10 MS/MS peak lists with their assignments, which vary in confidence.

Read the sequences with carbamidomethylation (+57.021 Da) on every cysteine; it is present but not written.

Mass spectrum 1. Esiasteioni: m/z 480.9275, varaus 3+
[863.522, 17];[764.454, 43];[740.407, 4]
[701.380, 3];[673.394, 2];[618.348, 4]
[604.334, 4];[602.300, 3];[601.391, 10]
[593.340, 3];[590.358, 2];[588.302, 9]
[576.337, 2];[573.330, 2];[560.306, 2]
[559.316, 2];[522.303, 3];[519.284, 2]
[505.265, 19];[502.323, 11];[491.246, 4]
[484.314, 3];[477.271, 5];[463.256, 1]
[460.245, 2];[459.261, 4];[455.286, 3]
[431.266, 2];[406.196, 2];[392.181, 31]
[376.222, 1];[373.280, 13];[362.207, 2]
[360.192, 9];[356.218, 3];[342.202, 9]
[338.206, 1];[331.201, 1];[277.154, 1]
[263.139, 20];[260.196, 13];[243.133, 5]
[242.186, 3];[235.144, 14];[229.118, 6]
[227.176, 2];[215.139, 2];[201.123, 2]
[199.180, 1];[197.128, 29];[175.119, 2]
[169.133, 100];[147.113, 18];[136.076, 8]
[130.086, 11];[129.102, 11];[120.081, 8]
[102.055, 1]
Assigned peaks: y1 +R 175.119; y4 +SFI 522.303; y5 +A 593.340; y6 +F 740.407; b5 602.300; imm F 120.081
Peptide call: NKVD(me)MVFASFIR
Probability correct: 0.30
Could also be: NK(me)VDMVFASFIR 0.10
Same sequence; the site is what is uncertain.

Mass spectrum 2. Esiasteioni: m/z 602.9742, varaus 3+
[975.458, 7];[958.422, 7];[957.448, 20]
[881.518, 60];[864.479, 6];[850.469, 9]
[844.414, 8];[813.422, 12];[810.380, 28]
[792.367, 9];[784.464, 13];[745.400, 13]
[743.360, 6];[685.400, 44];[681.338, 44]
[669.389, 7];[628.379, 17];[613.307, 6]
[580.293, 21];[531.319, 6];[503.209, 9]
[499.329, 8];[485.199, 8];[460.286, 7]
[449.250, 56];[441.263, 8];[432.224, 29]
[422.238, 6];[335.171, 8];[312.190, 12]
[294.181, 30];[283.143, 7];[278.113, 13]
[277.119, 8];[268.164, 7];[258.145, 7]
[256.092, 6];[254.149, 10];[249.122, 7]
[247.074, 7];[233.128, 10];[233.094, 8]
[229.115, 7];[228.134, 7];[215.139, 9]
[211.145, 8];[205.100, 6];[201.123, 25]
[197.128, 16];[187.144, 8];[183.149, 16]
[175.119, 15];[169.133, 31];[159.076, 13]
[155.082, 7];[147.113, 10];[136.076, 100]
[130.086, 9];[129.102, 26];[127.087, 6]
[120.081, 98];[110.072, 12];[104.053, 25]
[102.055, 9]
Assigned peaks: -
Peptide call: unidentified

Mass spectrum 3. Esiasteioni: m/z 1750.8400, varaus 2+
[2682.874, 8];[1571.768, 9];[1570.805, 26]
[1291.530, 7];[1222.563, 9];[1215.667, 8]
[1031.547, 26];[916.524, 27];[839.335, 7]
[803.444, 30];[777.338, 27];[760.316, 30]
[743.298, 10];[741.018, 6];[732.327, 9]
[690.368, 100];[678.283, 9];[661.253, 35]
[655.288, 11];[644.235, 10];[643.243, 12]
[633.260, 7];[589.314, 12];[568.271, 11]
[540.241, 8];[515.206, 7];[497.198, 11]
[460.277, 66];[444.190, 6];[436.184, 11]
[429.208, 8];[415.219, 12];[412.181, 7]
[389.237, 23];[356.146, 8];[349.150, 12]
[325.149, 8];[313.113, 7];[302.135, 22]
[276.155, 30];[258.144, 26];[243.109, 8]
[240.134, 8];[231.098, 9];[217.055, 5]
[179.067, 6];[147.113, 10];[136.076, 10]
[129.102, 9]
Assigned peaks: y1 +K 147.113; y2 +E 276.155; y3 +I 389.237; y4 +A 460.277; y5 +E 589.314; y6 +T 690.368; y7 +I 803.444; y8 +L 916.524; y9 +D 1031.547; y11 +AL 1215.667; y14 +PEE 1570.805; b3 +YGQ 349.150; b4 +S 436.184; b7 +AGN 678.283; b8 +V 777.338; b14 1291.530; y1-H2O 129.102; y2-H2O 258.144; b7-NH3 661.253; b8-NH3 760.316; internal TE 231.098; internal QN 243.109; internal TEA 302.135; internal ITEA 415.219; internal PDIQN 568.271; internal PEEALD 655.288; imm Y 136.076
Peptide call: YGQSAGNVGDEGGVAPDIQNPEEALDLITEAIEK picked at isotope +1
Probability correct: 0.80
Could also be: YGQSAGNVGDEGGVAPDIQN(deam)PEEALDLITEAIEK 0.10
The 1 Da shift has two readings: isotope or deamidation.
Protein: Enolase (emp-7, Q7RV85) | Location: 201-234 | Taxon: Neurospora crassa

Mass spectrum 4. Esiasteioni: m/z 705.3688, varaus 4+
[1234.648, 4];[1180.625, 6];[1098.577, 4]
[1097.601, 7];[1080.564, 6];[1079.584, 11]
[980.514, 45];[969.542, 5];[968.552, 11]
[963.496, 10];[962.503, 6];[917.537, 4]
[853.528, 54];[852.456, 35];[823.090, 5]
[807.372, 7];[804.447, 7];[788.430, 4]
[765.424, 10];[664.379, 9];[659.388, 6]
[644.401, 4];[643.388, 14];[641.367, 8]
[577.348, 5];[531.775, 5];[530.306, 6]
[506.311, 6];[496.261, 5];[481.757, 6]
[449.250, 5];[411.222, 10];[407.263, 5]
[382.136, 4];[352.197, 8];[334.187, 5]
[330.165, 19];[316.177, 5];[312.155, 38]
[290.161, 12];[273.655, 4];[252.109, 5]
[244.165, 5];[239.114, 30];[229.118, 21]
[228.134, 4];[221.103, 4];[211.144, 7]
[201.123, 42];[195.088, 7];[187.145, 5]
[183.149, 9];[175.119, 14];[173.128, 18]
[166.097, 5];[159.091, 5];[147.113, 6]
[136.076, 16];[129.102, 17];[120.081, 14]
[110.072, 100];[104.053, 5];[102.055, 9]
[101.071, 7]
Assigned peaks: y1 +R 175.119; y4 +NQI 530.306; y5 +L 643.388; y7 +PI 853.528; y8 +D 968.552; y9 +E 1097.601; y10 +H 1234.648; b2 +HT 239.114; b3 +L 352.197; b4 +P 449.250; b5 2+ +P 273.655; b6 +I 659.388; y9-H2O 1079.584; y9-NH3 1080.564; b2-H2O 221.103; b3-H2O 334.187; internal DHE 382.136; internal PPIV 407.263; imm Q 101.071; imm E 102.055; imm M 104.053; imm H 110.072
Peptide call: HTLPPIVTHNMLNDHEDPILNQIR picked at isotope +1
Probability correct: 0.90
Could also be: HTLPPIVTHN(deam)MLNDHEDPILNQIR 0.05
The 1 Da shift has two readings: isotope or deamidation.
Cleavages seen: 12 of 23 | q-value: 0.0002 | Protein: Glycogen [starch] synthase (gsy-1, O93869) | Location: 428-451 | Taxon: Neurospora crassa

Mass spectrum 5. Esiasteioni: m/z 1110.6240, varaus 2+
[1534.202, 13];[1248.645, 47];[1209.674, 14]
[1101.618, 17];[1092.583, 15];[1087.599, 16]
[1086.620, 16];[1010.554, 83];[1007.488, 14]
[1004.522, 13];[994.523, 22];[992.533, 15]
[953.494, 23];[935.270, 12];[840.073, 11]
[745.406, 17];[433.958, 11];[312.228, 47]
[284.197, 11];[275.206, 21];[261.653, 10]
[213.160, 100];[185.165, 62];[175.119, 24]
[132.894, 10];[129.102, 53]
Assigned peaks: y2 +KK 275.206; y9 1010.554; y11 +HT 1248.645; b2 +VI 213.160; b3 +V 312.228; b8 745.406; b12 1209.674; y1-H2O 129.102; y9-H2O 992.533; a2 185.165; parent-NH3 2+ 1101.618; internal IVA 284.197
Peptide call: VIVATSSSLIHTPHTLASEKK picked at isotope +1
Probability correct: 0.90
Cleavages seen: 6 of 20 | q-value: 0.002 | Protein: 5-methyltetrahydropteroyltriglutamate--homocysteine S-methyltransferase (met-8, Q1K5P6) | Location: 325-345 | Taxon: Neurospora crassa

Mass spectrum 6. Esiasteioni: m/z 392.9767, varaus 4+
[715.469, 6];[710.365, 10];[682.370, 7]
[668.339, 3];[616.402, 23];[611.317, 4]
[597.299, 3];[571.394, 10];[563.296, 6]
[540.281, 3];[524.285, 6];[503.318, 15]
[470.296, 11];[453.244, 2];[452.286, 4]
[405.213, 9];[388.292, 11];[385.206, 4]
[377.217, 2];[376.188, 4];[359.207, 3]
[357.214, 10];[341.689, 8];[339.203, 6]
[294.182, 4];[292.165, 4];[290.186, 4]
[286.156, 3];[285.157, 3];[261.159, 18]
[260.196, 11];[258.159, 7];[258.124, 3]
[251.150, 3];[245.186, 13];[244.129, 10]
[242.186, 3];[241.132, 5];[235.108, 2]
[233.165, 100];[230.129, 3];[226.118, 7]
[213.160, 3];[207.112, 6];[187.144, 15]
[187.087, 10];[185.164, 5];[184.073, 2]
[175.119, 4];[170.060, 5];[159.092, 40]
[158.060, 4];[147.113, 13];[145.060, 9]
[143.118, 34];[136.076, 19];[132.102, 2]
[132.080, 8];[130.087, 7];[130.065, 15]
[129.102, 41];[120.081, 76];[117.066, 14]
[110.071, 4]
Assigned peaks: y1 +K 147.113; y2 +L 260.196; y3 +K 388.292; y4 +D 503.318; y5 +L 616.402; y6 +V 715.469; b2 +GS 145.060; b5 +FK(me)Y 597.299; b6 +A 668.339; y1-H2O 129.102; y1-NH3 130.087; y2-H2O 242.186; a2 117.066; internal LDK 357.214; internal SFK(me)-H2O 359.207; internal SFK(me) 377.217; internal LDKL 470.296; internal FK(me)YA 524.285; internal SFK(me)Y 540.281; internal K(me)YAW 563.296; imm F 120.081; imm Y 136.076; imm W 159.092
Peptide call: GSFK(me)YAWVLDKLK
Probability correct: 0.85
Mass error: +0.9 ppm | Cleavages seen: 9 of 12 | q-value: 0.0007 | Protein: Elongation factor 1-alpha (tef-1, Q01372) | Location: 53-65 | Taxon: Neurospora crassa

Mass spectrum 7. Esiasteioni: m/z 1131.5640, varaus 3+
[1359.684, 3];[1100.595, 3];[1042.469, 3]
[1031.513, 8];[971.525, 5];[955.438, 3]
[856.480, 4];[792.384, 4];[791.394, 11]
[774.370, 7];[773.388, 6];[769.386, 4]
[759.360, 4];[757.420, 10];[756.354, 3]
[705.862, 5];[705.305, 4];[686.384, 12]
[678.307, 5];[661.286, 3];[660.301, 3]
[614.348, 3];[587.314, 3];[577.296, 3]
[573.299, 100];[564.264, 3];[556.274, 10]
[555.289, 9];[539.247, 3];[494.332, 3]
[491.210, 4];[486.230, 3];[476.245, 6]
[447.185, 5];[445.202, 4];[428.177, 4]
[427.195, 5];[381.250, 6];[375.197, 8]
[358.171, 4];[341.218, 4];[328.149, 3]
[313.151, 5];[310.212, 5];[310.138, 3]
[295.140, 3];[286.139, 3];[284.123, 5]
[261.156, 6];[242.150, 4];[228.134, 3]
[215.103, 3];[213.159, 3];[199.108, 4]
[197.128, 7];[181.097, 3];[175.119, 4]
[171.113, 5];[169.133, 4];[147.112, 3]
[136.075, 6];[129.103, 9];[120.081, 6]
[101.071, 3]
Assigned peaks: y1 +K 147.112; y2 +N 261.156; y3 +N 375.197; y4 +T 476.245; y5 +P 573.299; y6 +I 686.384; y7 +A 757.420; y8 +V 856.480; y9 +D 971.525; b2 +E(me)A 215.103; b5 +SYV 564.264; b6 +N 678.307; b7 +I 791.394; b10 +PVI 1100.595; y1-H2O 129.103; y3-NH3 358.171; y5-H2O 555.289; y5-NH3 556.274; b3-H2O 284.123; b4-H2O 447.185; b6-H2O 660.301; b6-NH3 661.286; b7-H2O 773.388; b7-NH3 774.370; internal PV-CO 169.133; internal VA 171.113; internal PT-H2O 181.097; internal PV 197.128; internal PT 199.108; internal VI 213.159; internal NI 228.134; internal SPT 286.139; internal PTN-H2O 295.140; internal PTE-H2O 310.138; internal IPV 310.212; internal PTN 313.151; internal PTE 328.149; internal PVIA 381.250; internal PTNN 427.195; internal PTEY 491.210; internal PVIAL 494.332; internal PTEYVD 705.305; imm Y 136.075
Peptide call: E(me)ASYVNIPVIALCDADSPTEYVDVAIPTNNK
Probability correct: 0.40

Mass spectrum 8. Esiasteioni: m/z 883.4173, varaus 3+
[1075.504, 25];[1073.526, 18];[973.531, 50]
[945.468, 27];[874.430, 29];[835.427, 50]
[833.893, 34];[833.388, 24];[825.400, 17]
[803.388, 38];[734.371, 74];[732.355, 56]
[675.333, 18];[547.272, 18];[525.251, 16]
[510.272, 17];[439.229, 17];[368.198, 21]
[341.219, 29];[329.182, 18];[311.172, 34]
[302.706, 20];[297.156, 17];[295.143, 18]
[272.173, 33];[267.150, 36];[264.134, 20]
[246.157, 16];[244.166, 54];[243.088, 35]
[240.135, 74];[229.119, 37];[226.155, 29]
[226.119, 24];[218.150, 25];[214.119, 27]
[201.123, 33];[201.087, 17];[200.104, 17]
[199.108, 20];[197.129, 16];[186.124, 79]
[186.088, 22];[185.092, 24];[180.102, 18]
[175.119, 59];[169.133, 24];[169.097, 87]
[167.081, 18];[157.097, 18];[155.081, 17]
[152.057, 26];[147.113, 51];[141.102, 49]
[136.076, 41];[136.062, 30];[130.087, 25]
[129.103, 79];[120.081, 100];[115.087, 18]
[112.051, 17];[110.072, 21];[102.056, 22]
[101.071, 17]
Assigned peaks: y1 +K 147.113; y2 +A 218.150; y5 +AEE 547.272; y7 +GA 675.333; y8 +G 732.355; y9 +A 803.388; y10 +A 874.430; y11 +A 945.468; y13 +GA 1073.526; b2 +DL 229.119; y1-H2O 129.103; y1-NH3 130.087; y3-H2O 329.182; a2 201.123; imm E 102.056
Peptide call: DLLS(ph)NVGSGGAAAAPAAAGAAAAGGAAEEAK picked at isotope +1
Probability correct: 0.65
Could also be: DLLSNVGS(ph)GGAAAAPAAAGAAAAGGAAEEAK picked at isotope +1 0.25
Same sequence; the site is what is uncertain.
Protein: Large ribosomal subunit protein P1 (NCU08960, Q7S796) | Location: 58-88 | Taxon: Neurospora crassa

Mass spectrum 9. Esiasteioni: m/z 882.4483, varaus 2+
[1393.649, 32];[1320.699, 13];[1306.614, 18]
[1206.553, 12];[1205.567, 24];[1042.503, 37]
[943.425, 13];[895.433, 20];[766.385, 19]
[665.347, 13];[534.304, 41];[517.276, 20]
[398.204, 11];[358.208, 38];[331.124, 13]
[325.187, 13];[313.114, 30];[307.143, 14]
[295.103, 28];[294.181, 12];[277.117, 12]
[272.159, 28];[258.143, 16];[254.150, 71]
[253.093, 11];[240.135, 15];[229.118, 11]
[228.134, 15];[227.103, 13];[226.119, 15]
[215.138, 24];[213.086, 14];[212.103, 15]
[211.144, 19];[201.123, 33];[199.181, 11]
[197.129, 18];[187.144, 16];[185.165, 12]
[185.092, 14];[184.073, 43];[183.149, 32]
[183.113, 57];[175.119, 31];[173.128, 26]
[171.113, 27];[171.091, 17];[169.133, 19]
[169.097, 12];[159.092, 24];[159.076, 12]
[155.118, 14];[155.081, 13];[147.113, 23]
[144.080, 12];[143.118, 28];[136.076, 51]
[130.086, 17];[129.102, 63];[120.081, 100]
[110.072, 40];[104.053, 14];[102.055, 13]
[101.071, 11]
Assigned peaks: y1 +K 147.113; y12 1320.699; b4 331.124; y1-H2O 129.102; y1-NH3 130.086; y4-H2O 358.208; b4-H2O 313.114; a1 102.055; a2 159.076; imm F 120.081
Peptide call: EGGSIPITLTFEE(me)ATGK
Probability correct: 0.15
Could also be: EGGSIPITLTFE(me)EATGK 0.15
Same sequence; the site is what is uncertain.

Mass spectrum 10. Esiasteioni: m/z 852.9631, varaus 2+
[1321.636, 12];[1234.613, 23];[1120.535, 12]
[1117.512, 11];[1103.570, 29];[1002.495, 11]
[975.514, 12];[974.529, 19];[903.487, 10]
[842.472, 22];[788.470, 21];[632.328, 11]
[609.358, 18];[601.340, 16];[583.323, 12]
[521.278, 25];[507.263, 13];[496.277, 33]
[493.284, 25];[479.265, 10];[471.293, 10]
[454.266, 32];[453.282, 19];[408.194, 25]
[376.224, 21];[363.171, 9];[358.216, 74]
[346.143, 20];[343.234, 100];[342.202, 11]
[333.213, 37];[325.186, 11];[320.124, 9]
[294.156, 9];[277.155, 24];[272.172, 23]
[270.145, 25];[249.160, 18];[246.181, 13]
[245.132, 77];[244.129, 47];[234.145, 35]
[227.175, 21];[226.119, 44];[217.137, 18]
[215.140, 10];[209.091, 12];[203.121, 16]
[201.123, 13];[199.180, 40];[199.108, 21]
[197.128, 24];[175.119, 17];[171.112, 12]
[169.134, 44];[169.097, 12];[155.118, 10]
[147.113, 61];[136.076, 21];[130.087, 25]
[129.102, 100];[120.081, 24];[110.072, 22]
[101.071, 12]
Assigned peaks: y1 +K 147.113; y2 +V 246.181; y3 +P 343.234; y4 +Q 471.293; y7 +GFI 788.470; y8 +D 903.487; y9 +A 974.529; y10 +E 1103.570; y11 +M 1234.613; b2 +IL 227.175; b3 +D 342.202; b5 +KM 601.340; b10 1120.535; y1-H2O 129.102; y1-NH3 130.087; y4-H2O 453.282; y4-NH3 454.266; b5-H2O 583.323; a2 199.180; internal DGF 320.124; internal QPV 325.186; imm Q 101.071; imm F 120.081
Peptide call: ILDKMEADGFIQPVK picked at isotope +1
Probability correct: 0.99
Cleavages seen: 12 of 14 | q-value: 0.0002 | Protein: ATP-binding cassette sub-family F member 2 (NCU08920, Q1K670) | Location: 358-372 | Taxon: Neurospora crassa

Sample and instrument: Derived from Neurospora crassa. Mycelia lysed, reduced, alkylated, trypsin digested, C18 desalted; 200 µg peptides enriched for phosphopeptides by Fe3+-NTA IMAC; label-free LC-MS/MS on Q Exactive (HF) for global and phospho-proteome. The peptides come from proteins digested with trypsin.